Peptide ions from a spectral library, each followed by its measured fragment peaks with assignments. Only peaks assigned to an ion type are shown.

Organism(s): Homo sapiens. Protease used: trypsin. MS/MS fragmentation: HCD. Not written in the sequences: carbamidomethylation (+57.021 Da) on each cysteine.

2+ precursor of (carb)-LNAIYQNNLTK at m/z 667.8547
129.10 960 a1
130.09 95 y1-NH3
136.08 270 immonium Y
147.11 117 y1
157.10 559 b1
158.09 220 int. NA-CO
186.09 140 int. NA
228.13 556 int. NL
229.09 183 int. NN
248.16 116 y2
254.11 74 b2-NH3
271.14 999 b2
292.13 167 int. YQ
299.17 248 int. NAI
314.18 63 a3
325.15 72 b3-NH3
342.18 666 b3
361.24 92 y3
475.29 124 y4
520.22 86 int. YQNN
589.33 194 y5
700.37 70 y6-NH3
717.39 69 y6
880.45 423 y7
993.53 142 y8
Reliability: high, 99%

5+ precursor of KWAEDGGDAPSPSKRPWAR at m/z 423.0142
102.06 148 immonium E
115.05 71 int. GG
145.06 56 int. DG-CO
157.10 208 int. PS-CO
159.08 213 int. DA-CO
159.09 52 immonium W
173.06 98 int. DG
175.12 113 y1
185.09 171 int. PS
187.07 75 int. DA
201.09 45 int. AE
230.08 154 int. DGG
298.15 57 b2-NH3
333.19 158 y8+++
362.21 77 y9+++
386.22 192 b3
394.56 667 y10+++
418.24 241 y11+++
450.76 90 y7++
456.58 66 y12+++
490.78 80 y8-NH3++
499.29 802 y8++
515.26 107 b4
529.28 67 y4
534.29 57 y9-NH3++
542.80 500 y9++
591.33 999 y10++
626.85 102 y11++
630.29 72 b5
732.38 159 y14-H2O++
841.34 56 b8-H2O
Reliability: high, 99%

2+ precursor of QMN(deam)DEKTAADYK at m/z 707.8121
101.07 61 a1
129.10 412 y1-H2O
130.09 147 y1-NH3
136.08 534 immonium Y
147.11 329 y1
232.11 87 a2
292.17 73 y2-H2O
310.18 908 y2
357.12 70 b3-H2O
425.20 79 y3
463.24 72 y8++
472.15 73 b4-H2O
496.24 78 y4
520.75 120 y9++
567.27 104 y5
578.26 110 y10++
643.78 63 y11++
644.29 89 y11++ iso1
668.33 209 y6
698.81 558 precursor-H2O++
699.30 999 precursor-NH3++
796.42 122 y7
925.47 159 y8
1040.50 149 y9
1087.44 118 b10-H2O
1088.42 218 b10-NH3
1155.52 259 y10
Reliability: high, 99%

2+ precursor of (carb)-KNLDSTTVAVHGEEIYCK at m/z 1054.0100
147.11 106 y1
228.13 90 int. NL
269.12 552 b2-NH3
286.15 198 b2
307.14 583 y2
324.10 98 int. YC
382.21 154 b3-NH3
399.23 128 b3
453.18 42 y3-NH3
470.21 505 y3
497.24 169 b4-NH3
514.26 87 b4
583.29 190 y4
712.33 150 y5
797.38 101 y14++
841.38 43 y6
854.90 46 y15++
898.40 590 y7
911.44 101 y16++
959.94 86 y17-NH3++
1035.46 999 y8
1045.50 198 precursor-NH3++
1134.52 341 y9
1205.56 762 y10
1304.63 326 y11
1405.68 311 y12
1506.72 220 y13
1507.70 210 b14-NH3
1593.76 296 y14
1594.77 319 y14 iso1
1708.80 239 y15
1821.86 96 y16
Reliability: high, 99%